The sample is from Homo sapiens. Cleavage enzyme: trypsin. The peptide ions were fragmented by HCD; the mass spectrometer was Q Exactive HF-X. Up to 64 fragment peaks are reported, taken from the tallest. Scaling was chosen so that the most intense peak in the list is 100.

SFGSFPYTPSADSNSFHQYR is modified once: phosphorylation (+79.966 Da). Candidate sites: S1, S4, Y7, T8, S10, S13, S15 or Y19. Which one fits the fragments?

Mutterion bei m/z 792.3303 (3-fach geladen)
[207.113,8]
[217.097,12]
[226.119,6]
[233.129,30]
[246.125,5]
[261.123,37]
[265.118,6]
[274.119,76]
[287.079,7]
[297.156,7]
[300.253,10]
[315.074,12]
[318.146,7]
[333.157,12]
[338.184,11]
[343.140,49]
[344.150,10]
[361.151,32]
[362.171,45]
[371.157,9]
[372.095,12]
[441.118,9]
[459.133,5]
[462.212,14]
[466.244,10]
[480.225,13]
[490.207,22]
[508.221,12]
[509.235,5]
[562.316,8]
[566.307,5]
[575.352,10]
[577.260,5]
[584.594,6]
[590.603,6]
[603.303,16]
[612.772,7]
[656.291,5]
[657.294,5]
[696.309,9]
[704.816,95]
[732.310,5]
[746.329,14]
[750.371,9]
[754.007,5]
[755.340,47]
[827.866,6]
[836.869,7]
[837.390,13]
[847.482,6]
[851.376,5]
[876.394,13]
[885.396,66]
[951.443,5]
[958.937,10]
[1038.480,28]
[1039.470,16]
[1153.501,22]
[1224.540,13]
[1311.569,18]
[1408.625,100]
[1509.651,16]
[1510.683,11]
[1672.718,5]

The modification is assigned to S1: S(+79.97)FGSFPYTPSADSNSFHQYR. The signal assigned to b2 at 315.074 and b3 at 372.095 is compatible with S1 and not with S4. The evidence from b2 at 315.074, b3 at 372.095 and y15²⁺ at 885.396 fits S1 and not Y7. y13²⁺ at 755.340, y15²⁺ at 885.396 and y13 at 1509.651 will fit S1 but will not fit T8.

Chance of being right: 0.99
Peak assignments:
y2 338.184
y3 466.244
y4 603.303
y5 750.371
y6 837.390
y7 951.443
y8 1038.480
y9 1153.501
y9²⁺ 577.260
y10 1224.540
y10²⁺ 612.772
y11 1311.569
y11²⁺ 656.291
y12 1408.625
y12²⁺ 704.816
y13 1509.651
y13²⁺ 755.340
y14 1672.718
y14²⁺ 836.869
y15²⁺ 885.396
y16²⁺ 958.937
b2 315.074
b3 372.095
b4 459.133
y12-NH3²⁺ 696.309
y13-H2O²⁺ 746.329
y14-H2O²⁺ 827.866
y15-H2O²⁺ 876.394
b2-H3PO4 217.097
b3-H3PO4 274.119
b4-H3PO4 361.151
b4-H2O 441.118
b5-H3PO4 508.221
a2 287.079
PY-CO internal 233.129
PY internal 261.123
YT internal 265.118
PYT internal 362.171
PSAD internal 371.157